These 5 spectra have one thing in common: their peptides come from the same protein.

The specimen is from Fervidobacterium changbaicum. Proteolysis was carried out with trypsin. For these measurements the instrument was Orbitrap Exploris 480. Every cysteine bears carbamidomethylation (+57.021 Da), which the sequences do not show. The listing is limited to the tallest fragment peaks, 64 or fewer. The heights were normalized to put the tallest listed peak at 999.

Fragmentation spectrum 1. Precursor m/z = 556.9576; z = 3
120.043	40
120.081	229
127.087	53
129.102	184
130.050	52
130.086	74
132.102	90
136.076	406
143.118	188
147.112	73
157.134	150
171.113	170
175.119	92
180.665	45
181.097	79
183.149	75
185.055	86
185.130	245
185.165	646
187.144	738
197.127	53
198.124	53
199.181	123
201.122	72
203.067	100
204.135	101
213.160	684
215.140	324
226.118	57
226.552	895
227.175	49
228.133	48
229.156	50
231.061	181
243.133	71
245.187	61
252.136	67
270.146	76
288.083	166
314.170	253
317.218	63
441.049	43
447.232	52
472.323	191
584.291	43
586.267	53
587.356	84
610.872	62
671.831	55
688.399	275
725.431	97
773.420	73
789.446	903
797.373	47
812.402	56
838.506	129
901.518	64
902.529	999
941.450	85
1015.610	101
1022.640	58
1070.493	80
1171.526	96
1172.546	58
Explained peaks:
mz,ion
147.11,y1 +K
447.23,y3 +NW
584.29,y4 +H
812.40,y6 +EV
941.45,y7 +E
1070.49,y8 +E
1171.53,y9 +T
586.27,y9^2
215.14,b2 +TL
129.10,y1-H2O
130.09,y1-NH3
197.13,b2-H2O
187.14,a2
Possible peptides: {"TLLGLTEEEVHNWK": 0.99}
Apparently also in the isolation window: DDGYPTAIIAHTVIGK (3+, m/z 557.63): y2 204.14, b2 231.06, b3 288.08, y3 317.22, y7 725.43, y8 838.51

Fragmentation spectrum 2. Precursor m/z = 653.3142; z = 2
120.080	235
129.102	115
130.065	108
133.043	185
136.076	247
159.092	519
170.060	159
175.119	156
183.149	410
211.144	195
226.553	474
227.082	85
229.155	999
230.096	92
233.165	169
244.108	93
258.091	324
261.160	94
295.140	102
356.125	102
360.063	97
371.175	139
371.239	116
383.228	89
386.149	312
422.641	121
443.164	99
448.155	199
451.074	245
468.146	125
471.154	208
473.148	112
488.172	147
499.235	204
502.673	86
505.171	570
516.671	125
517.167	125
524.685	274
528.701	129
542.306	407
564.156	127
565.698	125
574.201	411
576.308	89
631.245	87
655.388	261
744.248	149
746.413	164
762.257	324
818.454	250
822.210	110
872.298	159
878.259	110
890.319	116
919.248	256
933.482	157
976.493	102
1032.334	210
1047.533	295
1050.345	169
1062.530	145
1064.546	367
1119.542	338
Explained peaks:
mz,ion
175.12,y1 +R
371.24,y3 +PV
542.31,y5 +GN
655.39,y6 +L
818.45,y7 +Y
933.48,y8 +D
1062.53,y9 +E
1119.54,y10 +G
244.11,b2 +WG
488.17,b4 +ED
136.08,Imm-Y
159.09,Imm-W
Possible peptides: {"WGEDYLGNPVR": 0.99}

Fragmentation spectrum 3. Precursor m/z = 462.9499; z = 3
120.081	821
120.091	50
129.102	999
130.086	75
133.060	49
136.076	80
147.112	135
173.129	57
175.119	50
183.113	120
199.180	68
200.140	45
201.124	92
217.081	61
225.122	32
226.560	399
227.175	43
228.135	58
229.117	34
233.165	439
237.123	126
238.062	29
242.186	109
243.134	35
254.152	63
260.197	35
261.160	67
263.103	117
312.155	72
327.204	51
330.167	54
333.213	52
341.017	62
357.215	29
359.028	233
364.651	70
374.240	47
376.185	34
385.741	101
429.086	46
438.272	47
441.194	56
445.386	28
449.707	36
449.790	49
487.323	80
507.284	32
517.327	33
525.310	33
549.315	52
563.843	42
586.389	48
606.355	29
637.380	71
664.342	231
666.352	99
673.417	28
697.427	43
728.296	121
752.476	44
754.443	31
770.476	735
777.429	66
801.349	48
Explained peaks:
mz,ion
147.11,y1 +K
333.21,y3 +SV
517.33,y5 +LA
673.42,y7 +GV
770.48,y8 +P
385.74,y8^2
449.79,y9^2 +K
563.84,y11^2 +DL
637.38,y12^2 +F
261.16,b2 +IF
376.19,b3 +D
129.10,y1-H2O
130.09,y1-NH3
233.17,a2
254.15,internal PGV
357.22,internal DLK
438.27,internal PGVLA
120.08,Imm-F
Possible peptides: {"IFDLKPGVLASVK": 0.99}

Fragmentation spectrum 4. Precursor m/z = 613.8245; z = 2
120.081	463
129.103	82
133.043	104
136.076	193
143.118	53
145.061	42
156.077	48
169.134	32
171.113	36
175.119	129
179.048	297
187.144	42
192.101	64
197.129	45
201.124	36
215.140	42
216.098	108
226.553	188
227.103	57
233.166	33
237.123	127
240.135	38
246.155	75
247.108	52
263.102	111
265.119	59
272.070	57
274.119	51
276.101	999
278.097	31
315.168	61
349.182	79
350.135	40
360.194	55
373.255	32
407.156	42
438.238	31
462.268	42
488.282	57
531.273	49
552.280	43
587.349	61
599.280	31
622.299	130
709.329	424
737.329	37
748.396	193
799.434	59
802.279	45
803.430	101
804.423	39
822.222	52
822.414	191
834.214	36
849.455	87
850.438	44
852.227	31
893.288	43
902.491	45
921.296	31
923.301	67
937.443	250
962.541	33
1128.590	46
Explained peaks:
mz,ion
438.24,y4
552.28,y5 +N
748.40,y7 +PV
849.46,y8 +T
962.54,y9 +I
265.12,b2 +YT
129.10,y1-H2O
247.11,b2-H2O
360.19,b3-H2O
237.12,a2
120.08,Imm-F
136.08,Imm-Y
Possible peptides: {"YTITPVNFSGK": 0.99}
Apparently also in the isolation window: KEPPM[Oxidation]LPEVSEVDVVR (3+, m/z 613.99): y1 175.12, y3 373.26, y4 488.28, y7 803.43, y10 1128.59

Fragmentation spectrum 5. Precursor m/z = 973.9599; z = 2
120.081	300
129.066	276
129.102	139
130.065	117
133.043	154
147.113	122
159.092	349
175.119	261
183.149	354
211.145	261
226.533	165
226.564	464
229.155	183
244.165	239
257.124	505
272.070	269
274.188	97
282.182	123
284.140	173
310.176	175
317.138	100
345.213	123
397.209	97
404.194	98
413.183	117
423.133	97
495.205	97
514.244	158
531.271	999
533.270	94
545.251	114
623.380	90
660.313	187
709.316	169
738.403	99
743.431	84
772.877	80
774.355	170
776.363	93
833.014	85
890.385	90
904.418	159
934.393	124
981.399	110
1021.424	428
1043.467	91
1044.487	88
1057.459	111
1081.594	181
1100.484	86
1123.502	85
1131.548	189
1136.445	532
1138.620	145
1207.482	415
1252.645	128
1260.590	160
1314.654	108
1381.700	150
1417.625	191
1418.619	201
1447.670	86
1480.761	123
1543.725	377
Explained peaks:
mz,ion
147.11,y1 +K
244.17,y2 +P
345.21,y3 +T
743.43,y7
1131.55,y11
1260.59,y12 +E
1543.73,y14 +PW
129.07,b2 +GA
257.12,b3 +Q
404.19,b4 +F
129.10,y1-H2O
413.18,internal PWE
120.08,Imm-F
159.09,Imm-W
Possible peptides: {"GAQFPWESADDGLEVTPK": 0.99}
Apparently also in the isolation window: WSTGDTKQPVTLQVENGPFVDTIVYK (3+, m/z 974.83): y2 310.18, y5 623.38, y6 738.40, b7 776.36, b8 904.42, y9 1081.59, y10 1138.62, y12 1381.70, y13 1480.76

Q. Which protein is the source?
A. Glycoside hydrolase family 65 protein (CBS1_05475, A0AAE5XAZ7).

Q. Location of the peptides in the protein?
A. YTITPVNFSGK (132-142), IFDLKPGVLASVK (172-184), GAQFPWESADDGLEVTPK (386-403), WGEDYLGNPVR (404-414), TLLGLTEEEVHNWK (525-538).

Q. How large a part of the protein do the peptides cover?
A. 9% of the protein: 67 of 762 residues.